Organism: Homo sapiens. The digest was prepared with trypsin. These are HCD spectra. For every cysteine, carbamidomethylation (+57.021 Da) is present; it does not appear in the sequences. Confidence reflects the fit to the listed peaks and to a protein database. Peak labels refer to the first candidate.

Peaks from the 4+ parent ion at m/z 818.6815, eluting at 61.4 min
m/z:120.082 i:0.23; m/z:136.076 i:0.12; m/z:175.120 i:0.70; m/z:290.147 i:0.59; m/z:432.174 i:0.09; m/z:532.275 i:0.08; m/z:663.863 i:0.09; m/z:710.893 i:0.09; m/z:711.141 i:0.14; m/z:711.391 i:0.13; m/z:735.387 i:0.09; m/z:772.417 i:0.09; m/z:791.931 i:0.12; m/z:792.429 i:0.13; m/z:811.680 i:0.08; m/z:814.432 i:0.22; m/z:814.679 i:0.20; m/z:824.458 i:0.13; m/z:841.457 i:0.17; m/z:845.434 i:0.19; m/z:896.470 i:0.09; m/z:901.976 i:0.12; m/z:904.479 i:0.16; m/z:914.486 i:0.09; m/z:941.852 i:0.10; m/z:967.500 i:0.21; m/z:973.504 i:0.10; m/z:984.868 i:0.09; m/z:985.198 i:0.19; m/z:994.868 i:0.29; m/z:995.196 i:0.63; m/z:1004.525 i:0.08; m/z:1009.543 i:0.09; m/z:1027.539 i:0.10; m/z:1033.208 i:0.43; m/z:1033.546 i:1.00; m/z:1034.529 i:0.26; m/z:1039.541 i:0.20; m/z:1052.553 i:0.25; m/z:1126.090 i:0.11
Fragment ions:
175.120	y1
290.147	y2
532.275	y4
735.387	y12++
791.931	y13++
973.504	y16++
432.174	b4
663.863	b11++
845.434	b14++
901.976	b15++
967.500	b16++
1052.553	b18++
1126.090	b19++
994.868	b25+++
1033.208	b26+++
841.457	y7-NH3
1004.525	y8-NH3
814.432	prec-NH3++++
120.082	immonium F
136.076	immonium Y
792.429	y13++ isotope
814.679	prec-NH3++++ isotope
995.196	b25+++ isotope
1033.546	b26+++ isotope
Shortlist:
1) SSQEIQERLVRAYELMLGFYGIRLEDR	fairly confident
PTMs: none | Chemical formula: C144H231N41O44S | Calculated monoisotopic mass: 3270.6819 Da | Precursor error: +4.6 ppm | Matched intensity: 75% | Protein: Opioid growth factor receptor (OGFR, Q9NZT2) | Location: 159-185 | Order not shown by the fragments: S1-E4, I5-R11, A12-E14, L17-G18, Y20-R23, L24-E25